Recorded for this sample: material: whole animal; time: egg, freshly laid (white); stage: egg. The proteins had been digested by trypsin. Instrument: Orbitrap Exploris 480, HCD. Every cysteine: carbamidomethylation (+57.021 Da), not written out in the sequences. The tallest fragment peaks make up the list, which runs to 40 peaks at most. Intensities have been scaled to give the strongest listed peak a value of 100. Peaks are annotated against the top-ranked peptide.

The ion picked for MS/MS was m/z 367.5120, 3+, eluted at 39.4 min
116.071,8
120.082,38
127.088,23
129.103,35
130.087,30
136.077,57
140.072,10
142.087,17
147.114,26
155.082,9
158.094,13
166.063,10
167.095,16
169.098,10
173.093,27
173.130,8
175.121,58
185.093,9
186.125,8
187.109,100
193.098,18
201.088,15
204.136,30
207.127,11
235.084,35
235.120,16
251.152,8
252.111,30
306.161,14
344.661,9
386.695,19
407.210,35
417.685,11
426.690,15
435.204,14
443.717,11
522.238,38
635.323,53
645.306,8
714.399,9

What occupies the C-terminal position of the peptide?
Arginine, written R.

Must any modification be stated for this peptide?
No, none to report.

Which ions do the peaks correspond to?
175.121 → y1
306.161 → y2
407.210 → y3
522.238 → y4
635.323 → y5
386.695 → y6(2+)
443.717 → y7(2+)
158.094 → y1-NH3
435.204 → y7-NH3(2+)
187.109 → a2

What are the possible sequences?
1. DVNHLDTMR	high

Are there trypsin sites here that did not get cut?
None present.

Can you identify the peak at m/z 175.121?
The peak at m/z 175.121 belongs to y1, i.e. the last residue (R), charge 1+.